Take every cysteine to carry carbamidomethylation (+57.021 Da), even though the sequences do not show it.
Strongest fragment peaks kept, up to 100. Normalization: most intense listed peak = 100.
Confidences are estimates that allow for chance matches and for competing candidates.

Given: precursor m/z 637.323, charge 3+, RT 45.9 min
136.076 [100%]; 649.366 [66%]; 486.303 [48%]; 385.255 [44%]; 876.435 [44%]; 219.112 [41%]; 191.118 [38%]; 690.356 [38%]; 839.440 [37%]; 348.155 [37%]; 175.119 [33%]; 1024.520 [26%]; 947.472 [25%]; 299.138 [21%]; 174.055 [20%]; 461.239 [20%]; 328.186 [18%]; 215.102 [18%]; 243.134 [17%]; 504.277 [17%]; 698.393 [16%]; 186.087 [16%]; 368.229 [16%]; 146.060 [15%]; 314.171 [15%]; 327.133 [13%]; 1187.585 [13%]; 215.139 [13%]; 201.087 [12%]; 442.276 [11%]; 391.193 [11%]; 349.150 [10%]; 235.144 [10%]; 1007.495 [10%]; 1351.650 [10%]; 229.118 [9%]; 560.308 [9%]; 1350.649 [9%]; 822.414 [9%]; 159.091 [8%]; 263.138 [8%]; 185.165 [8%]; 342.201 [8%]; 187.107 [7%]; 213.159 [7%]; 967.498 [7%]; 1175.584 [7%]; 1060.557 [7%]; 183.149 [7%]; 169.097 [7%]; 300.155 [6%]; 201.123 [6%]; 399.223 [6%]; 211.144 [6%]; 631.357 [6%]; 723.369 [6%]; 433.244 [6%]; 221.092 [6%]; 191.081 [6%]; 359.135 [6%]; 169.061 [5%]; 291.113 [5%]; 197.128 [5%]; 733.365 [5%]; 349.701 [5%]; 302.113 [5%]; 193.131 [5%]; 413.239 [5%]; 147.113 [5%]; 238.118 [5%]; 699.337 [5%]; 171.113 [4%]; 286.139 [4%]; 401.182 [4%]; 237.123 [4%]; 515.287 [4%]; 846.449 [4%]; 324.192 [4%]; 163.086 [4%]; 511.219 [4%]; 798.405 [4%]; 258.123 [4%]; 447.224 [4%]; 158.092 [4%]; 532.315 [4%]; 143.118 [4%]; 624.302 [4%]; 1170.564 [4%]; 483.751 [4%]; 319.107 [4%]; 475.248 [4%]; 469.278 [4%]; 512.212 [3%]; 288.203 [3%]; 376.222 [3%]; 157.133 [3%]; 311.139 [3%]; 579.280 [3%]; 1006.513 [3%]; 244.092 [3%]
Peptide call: FAELVYYGQW[Trp->Kynurenin]YTPLR [0.90]
Mods: oxidation to kynurenine on W10
Molecular formula: C93H128N20O24
Theoretical neutral mass: 1908.9410 Da
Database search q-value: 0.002
Precursor neutral mass: 1908.947 Da
Order not shown by the fragments: F1-A2
Labelled peaks:
136.076	immonium Y
158.092	y1-NH3
159.091	immonium W
175.119	y1
183.149	PL-CO internal
185.165	LV-CO internal
186.087	GQ internal
191.118	a2
193.131	y3(2+)
201.087	AE internal
211.144	PL internal
213.159	LV internal
215.139	EL-CO internal
219.112	b2
221.092	YG internal
235.144	y4-NH3(2+)
243.134	EL internal
263.138	VY internal
288.203	y2
299.138	YY-CO internal
314.171	AEL internal
324.192	ELV-H2O internal
327.133	YY internal
342.201	ELV internal
348.155	b3
349.150	YGQ internal
368.229	y3-NH3
376.222	LVY internal
385.255	y3
413.239	AELV internal
433.244	a4
461.239	b4
469.278	y4-NH3
475.248	y7-H2O(2+)
486.303	y4
512.212	YYGQ internal
532.315	a5
560.308	b5
631.357	y5-H2O
649.366	y5
723.369	b6
822.414	y6-NH3
839.440	y6
967.498	y7
1006.513	y8-H2O
1007.495	y8-NH3
1024.520	y8
1170.564	y9-NH3
1187.585	y9
1350.649	y10
1351.650	y10 13C

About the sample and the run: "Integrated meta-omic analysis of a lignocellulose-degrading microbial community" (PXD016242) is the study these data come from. Sample conditions: organism: SEM1b microbial consortium (Ruminiclostridium thermocellum, Coprothermobacter proteolyticus, Methanothermobacter thermautotrophicus and others); material: cells from culture; medium: spruce cellulose medium; time: 13 h. The proteins underwent trypsin digestion. Which instrument and fragmentation? Q Exactive and HCD.